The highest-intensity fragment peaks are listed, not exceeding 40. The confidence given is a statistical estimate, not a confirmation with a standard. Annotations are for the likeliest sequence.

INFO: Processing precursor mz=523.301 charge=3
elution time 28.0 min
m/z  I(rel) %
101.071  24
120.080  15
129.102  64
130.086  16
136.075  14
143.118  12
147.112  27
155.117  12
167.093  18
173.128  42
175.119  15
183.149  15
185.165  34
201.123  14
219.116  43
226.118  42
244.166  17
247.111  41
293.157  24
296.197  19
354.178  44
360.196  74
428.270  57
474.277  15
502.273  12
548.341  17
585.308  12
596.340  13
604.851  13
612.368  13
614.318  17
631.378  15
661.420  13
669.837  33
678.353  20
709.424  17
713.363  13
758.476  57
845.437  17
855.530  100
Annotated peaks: 147.112: y1, 548.341: y5, 661.420: y6, 758.476: y7, 855.530: y8, 428.270: y8++, 604.851: y11++, 247.111: b2, 360.196: b3, 585.308: b5, 713.363: b6, 129.102: y1-H2O, 130.086: y1-NH3, 596.340: y11-NH3++, 296.197: b3-CH4SO, 219.116: a2, 226.118: internal PQ, 354.178: internal PQQ, 612.368: internal PLTATK, 101.071: immonium Q
Candidate: M[Oxidation]VIPQQPPLTATKK
Match probability: 99%
Modified residues: oxidation on M1 | Calculated monoisotopic mass: 1566.8803 Da | Protein match: Lipoma-preferred partner homolog (Lpp, Q8BFW7) | Location: 165-178 | Protein's organism: Mus musculus | Measured neutral mass: 1566.881 Da | Residues the ladder does not order: M1-V2, P4-Q5, T10-K13

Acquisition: The sample derives from Mus musculus. The sample: material: keratinocytes; genotype: Cre-inducible TurboID-MAP3K1 transgenic. Digestion was done with trypsin. These are HCD spectra acquired on Orbitrap Eclipse.